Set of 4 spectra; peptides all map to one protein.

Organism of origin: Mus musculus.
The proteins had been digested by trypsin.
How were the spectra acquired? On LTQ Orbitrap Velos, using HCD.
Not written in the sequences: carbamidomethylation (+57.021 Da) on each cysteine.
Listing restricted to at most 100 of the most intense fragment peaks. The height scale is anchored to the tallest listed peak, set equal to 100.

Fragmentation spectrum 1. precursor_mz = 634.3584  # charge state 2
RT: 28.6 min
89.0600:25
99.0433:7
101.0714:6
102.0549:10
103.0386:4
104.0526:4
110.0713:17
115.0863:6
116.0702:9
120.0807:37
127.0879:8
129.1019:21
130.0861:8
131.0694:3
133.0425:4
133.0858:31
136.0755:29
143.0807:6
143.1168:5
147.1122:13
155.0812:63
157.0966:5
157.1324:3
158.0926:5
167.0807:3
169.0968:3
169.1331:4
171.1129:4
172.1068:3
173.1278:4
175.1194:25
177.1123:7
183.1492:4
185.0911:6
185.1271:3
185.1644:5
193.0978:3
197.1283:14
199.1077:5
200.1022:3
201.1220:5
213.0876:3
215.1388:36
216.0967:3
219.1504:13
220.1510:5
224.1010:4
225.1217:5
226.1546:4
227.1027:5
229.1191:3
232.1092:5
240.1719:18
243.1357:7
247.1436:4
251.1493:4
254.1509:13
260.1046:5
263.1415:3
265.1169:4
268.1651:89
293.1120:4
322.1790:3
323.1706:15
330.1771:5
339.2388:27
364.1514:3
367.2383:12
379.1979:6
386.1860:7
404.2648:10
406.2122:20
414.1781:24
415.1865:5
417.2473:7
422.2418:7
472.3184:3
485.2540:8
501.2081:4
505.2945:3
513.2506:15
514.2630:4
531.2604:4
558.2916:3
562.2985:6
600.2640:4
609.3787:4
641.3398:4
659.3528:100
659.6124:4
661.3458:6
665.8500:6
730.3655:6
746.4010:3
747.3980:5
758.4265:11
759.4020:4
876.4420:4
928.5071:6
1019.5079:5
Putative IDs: {"ELPGLVPGVCVK": 0.99}
Peak identities:
659.35: y6
268.17: internal LPG
215.14: a2
414.18: internal PGVC
129.10: y1-18
406.21: y3
513.25: internal PGVCV
147.11: y1
254.15: internal VPG
758.43: y7
102.05: a1
130.09: y1-17
243.14: b2
379.20: b4-18
562.30: y5
225.12: b2-18
330.18: y6(2+)
133.04: Imm-C(cam)
322.18: b3-18

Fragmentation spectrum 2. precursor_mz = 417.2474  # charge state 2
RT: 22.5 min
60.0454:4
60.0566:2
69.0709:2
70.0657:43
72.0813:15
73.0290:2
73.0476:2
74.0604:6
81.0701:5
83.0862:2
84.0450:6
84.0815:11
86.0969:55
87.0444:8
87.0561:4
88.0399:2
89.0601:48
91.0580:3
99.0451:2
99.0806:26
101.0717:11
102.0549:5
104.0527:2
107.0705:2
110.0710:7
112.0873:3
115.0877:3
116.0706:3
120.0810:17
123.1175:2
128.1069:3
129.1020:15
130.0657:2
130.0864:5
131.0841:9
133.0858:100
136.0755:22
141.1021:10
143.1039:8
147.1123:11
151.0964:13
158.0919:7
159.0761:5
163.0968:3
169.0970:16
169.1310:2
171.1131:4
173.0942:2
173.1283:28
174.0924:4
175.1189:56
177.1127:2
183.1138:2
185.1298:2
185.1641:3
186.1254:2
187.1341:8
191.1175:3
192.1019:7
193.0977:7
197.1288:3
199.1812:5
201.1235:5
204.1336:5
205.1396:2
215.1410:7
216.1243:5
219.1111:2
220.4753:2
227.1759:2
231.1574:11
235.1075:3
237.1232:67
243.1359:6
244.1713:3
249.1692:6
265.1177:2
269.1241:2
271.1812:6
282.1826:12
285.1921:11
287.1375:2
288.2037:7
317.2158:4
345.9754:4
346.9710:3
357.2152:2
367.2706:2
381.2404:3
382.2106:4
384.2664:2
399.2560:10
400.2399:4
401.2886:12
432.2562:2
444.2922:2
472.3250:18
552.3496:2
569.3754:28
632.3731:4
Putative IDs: {"TYPALIR": 0.98}
Peak identities:
237.12: a2
175.12: y1
86.10: Imm-L/I
70.07: Imm-P
569.38: y5
136.08: Imm-Y
472.33: y4
401.29: y3
282.18: internal PAL
285.19: y5(2+)
158.09: y1-17
288.20: y2
74.06: a1
271.18: y2-17
112.09: Imm-R-17
265.12: b2
552.35: y5-17
384.27: y3-17

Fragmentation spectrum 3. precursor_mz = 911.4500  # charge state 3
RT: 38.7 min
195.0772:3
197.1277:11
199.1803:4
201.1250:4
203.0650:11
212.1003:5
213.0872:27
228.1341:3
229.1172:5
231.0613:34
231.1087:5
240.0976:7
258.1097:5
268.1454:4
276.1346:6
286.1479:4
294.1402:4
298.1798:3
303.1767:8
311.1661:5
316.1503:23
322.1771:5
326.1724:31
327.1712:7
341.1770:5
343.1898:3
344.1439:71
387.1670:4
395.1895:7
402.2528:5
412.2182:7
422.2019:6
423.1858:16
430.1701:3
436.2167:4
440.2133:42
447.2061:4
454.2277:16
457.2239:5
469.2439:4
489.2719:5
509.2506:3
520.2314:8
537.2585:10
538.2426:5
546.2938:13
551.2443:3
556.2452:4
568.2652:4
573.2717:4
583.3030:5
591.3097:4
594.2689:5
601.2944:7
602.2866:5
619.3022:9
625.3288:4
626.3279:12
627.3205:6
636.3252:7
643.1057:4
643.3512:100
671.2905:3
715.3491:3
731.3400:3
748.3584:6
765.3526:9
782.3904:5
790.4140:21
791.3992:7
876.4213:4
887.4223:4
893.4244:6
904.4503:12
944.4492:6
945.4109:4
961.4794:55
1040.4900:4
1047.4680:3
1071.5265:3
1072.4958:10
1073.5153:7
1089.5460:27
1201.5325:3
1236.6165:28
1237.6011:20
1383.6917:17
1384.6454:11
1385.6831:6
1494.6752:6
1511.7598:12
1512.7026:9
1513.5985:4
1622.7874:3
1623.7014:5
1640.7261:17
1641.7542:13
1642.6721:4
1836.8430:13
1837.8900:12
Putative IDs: {"DDLLPDLNPVEQFFQGNFPGSVQR": 0.99}
Peak identities:
643.35: y6
344.14: b3
961.48: y9
440.21: internal PDLN
231.06: b2
326.17: internal LPD
1236.62: y11
1089.55: y10
213.09: internal PD
316.15: a3
790.41: y7
1383.69: y12
454.23: internal PVEQ
546.29: y5
1511.76: y13
626.33: y6-17
904.45: y8
197.13: internal PV
203.07: a2
1072.50: y10-17
303.18: y2
240.10: internal EQ-18
601.29: internal PVEQF
276.13: internal QF
944.45: y9-17
322.18: y6(2+)
782.39: b7
258.11: internal EQ
229.12: internal DL
457.22: b4
402.25: y3
489.27: y4
212.10: internal NP
286.15: y2-17
887.42: y8-17
1071.53: y10-18
1622.79: y14-18
228.13: internal LN

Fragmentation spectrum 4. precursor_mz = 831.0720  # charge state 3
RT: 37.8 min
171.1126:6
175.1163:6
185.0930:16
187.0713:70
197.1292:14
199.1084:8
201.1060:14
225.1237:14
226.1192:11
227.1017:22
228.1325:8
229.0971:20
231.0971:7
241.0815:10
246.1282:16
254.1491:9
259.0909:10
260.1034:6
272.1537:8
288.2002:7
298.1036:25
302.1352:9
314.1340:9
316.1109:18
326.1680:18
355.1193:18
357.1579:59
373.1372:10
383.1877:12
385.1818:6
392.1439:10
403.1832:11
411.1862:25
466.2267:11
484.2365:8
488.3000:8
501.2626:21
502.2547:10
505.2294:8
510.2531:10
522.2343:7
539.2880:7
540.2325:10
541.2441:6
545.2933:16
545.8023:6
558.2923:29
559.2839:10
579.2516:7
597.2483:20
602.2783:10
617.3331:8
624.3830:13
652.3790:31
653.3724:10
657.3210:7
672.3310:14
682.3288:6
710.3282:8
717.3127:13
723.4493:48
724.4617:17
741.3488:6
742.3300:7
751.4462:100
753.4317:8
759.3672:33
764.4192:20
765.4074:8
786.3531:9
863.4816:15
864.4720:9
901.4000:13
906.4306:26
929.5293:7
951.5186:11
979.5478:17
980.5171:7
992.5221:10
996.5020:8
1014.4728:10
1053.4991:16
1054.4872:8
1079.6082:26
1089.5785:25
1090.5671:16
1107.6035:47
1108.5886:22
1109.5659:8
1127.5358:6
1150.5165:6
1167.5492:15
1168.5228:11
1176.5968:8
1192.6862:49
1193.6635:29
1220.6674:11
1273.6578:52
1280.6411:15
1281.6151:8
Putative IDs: {"(-17.03)-QLGEEGITTEAVLNFFSNGPQEK": 0.99}
Peak identities:
759.37: y7
558.29: y5
906.43: y8
411.19: b4
501.26: y4
597.25: b6
1053.50: y9
1280.64: y11
1167.55: y10
672.33: y6
225.12: b2
197.13: a2
540.23: b5
254.15: a3
484.24: y4-17
710.33: b7
742.33: y7-17
579.25: b6-18
1150.52: y10-17
741.35: y7-18
Looks chimeric with: DRIPGIVPMQIPSPEVFEDLIK [z=3] - b6 652.38, b7 751.45, y6 764.42, y7 863.48, y9 1089.58, b10 1107.60

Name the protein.
Retinal-specific phospholipid-transporting ATPase ABCA4 (Abca4, O35600).